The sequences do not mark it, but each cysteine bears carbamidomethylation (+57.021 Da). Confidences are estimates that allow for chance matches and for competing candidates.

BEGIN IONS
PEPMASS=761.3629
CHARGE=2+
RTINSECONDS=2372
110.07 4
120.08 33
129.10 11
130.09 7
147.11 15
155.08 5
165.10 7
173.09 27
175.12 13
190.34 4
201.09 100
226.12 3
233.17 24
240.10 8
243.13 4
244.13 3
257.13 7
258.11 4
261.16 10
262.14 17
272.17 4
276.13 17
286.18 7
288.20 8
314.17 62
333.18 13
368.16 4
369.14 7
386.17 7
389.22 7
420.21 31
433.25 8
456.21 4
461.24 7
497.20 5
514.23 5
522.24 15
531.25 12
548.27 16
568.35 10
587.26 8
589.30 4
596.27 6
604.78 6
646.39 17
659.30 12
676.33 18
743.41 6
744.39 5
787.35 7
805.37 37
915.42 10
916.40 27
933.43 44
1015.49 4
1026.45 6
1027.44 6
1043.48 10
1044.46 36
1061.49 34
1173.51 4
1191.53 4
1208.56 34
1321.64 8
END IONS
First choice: AELFQQEQQSADK, almost certain
Calculated mass: 1520.7107 Da; Explained intensity: 86%; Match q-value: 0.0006; Protein match: Death-inducer obliterator 1 (DIDO1, Q9BTC0); Taxon: Homo sapiens; Neutral mass: 1520.711 Da; Residues the ladder does not order: A1-E2
Peak labels: 120.08 imm. F | 129.10 y1-H2O | 130.09 y1-NH3 | 147.11 y1 | 173.09 a2 | 201.09 b2 | 233.17 internal LF-CO | 240.10 internal QE-H2O | 243.13 internal EL | 244.13 y2-H2O | 257.13 internal QQ | 258.11 internal QE | 261.16 internal LF | 262.14 y2 | 276.13 internal FQ | 286.18 a3 | 314.17 b3 | 333.18 y3 | 368.16 internal QQE-H2O | 386.17 internal QQE | 389.22 internal LFQ | 420.21 y4 | 433.25 a4 | 461.24 b4 | 514.23 internal QQEQ | 522.24 y9-H2O 2+ | 531.25 y9 2+ | 548.27 y5 | 589.30 b5 | 596.27 y10-NH3 2+ | 604.78 y10 2+ | 659.30 y6-NH3 | 676.33 y6 | 787.35 y7-H2O | 805.37 y7 | 915.42 y8-H2O | 916.40 y8-NH3 | 933.43 y8 | 1043.48 y9-H2O | 1044.46 y9-NH3 | 1061.49 y9 | 1191.53 y10-NH3 | 1208.56 y10 | 1321.64 y11

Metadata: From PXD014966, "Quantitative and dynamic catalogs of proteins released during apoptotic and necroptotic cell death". Organism(s): Homo sapiens. Experimental condition: time: 7 h; method: label-free. The peptides result from digestion with trypsin. Peptide fragmentation: HCD.